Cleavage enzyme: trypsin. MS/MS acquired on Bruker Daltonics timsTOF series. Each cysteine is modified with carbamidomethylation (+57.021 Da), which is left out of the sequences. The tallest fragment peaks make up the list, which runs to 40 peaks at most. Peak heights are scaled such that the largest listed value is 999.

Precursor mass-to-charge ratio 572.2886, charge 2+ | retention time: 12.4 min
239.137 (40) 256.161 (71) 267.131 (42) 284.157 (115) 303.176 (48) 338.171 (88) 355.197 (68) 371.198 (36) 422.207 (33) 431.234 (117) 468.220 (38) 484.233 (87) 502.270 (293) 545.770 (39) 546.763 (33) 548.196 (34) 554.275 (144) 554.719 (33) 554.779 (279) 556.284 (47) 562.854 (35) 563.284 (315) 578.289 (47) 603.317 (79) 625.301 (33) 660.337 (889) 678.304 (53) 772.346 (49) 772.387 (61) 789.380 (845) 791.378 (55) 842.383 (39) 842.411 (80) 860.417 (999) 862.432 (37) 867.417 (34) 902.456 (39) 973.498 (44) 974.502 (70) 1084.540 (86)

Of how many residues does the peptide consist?
10 residues in total.

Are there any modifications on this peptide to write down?
Yes; acetylation on the N-terminus.

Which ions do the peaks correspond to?
303.18: y2 +QR; 431.23: y3 +Q; 502.27: y4 +A; 603.32: y5 +T; 660.34: y6 +G; 789.38: y7 +E; 860.42: y8 +A; 973.50: y9 +L; 284.16: b2 +[+42.0106]-QL; 355.20: b3 +A; 484.23: b4 +E; 772.35: y7-NH3; 842.41: y8-H2O; 267.13: b2-NH3; 338.17: b3-NH3; 256.16: a2; 563.28: prec-H2O^2

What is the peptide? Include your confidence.
* [+42.0106]-QLAEGTAQQR	0.85

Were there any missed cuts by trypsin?
No missed sites.

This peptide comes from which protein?
Plectin (PLEC, Q15149), residues 1836 to 1845.

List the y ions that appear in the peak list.
y2, y3, y4, y5, y6, y7, y8 and y9.